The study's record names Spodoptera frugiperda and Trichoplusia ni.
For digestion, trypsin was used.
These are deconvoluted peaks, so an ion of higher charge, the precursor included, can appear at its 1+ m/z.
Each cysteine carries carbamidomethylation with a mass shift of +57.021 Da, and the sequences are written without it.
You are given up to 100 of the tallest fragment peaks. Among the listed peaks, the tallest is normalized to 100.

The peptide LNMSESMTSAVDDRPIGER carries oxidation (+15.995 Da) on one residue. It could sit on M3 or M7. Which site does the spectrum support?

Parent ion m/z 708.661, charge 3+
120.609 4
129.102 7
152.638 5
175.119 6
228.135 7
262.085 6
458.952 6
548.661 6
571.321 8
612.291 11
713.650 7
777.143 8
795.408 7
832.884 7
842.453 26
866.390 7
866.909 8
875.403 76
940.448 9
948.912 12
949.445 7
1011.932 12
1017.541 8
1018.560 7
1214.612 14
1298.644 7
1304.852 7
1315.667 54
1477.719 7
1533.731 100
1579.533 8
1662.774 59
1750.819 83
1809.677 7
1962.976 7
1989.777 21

M3 accounts for y16(2+) at 875.403, y14 at 1533.731 and y15 at 1662.774, which M7 cannot do. Assigned site M3: LNM[Oxidation]SESMTSAVDDRPIGER.

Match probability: 0.99
What each peak is:
- y1 +R, 175.119
- y5, 571.321
- y7 +DR, 842.453
- y11, 1214.612
- y12 +T, 1315.667
- y14 +SM, 1533.731
- y15 +E, 1662.774
- y16(2+) +S, 875.403
- y17(2+) +M[Oxidation], 948.912
- b2 +LN, 228.135
- y8-17, 940.448
- y12-17, 1298.644
- y16-18(2+), 866.390
- y16-17(2+), 866.909
- int NM[Oxidation], 262.085